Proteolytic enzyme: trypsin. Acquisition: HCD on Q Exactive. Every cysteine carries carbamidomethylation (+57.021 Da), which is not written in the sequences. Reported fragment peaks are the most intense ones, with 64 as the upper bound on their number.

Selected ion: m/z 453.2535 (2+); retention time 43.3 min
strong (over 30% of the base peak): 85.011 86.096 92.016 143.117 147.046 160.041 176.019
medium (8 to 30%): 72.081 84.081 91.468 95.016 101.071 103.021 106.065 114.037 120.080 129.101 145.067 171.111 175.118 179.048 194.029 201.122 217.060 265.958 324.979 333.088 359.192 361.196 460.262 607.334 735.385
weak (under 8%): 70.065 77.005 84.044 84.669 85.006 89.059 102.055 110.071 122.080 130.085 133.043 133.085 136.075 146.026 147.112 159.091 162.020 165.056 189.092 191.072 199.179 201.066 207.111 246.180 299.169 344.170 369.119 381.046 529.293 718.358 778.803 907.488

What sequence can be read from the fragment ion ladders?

The precursor is at m/z 453.2535, its charge is 2+, and its neutral mass is 904.492 Da.

y ions, from the C-terminus, starting at water plus a proton (19.018):
y1 175.118: +156.100 = R
y2 361.196: +186.078 = W
y3 460.262: +99.066 = V
y4 607.334: +147.072 = F
y5 735.385: +128.051 = Q
Subtracting the last y ion from MH+: 170.11 = a gap that fits A + V, or G + L/I (order open)

b series, read from the N-terminus, starting from a proton (1.007):
b2 171.111: +170.104 = a gap that fits A + V, or G + L/I (order open)
b3 299.169: +128.058 = Q

Putting the steps together: <gap 170.104>QFVWR. This is not a full sequence.

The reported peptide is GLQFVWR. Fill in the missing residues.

The gap of 170.104 is GL, calculated 170.106.
The whole peptide comes to 904.492 Da, against 904.492 measured.

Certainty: secure, 98%
What each peak is: y(1) 175.118 | y(2) 361.196 | y(3) 460.262 | y(4) 607.334 | y(5) 735.385 | b(2) 171.111 | b(3) 299.169 | y(2)-NH3 344.170 | y(5)-NH3 718.358 | a(2) 143.117 | immonium V 72.081 | immonium Q-NH3 84.044 | immonium L/I 86.096 | immonium Q 101.071 | immonium F 120.080 | immonium W 159.091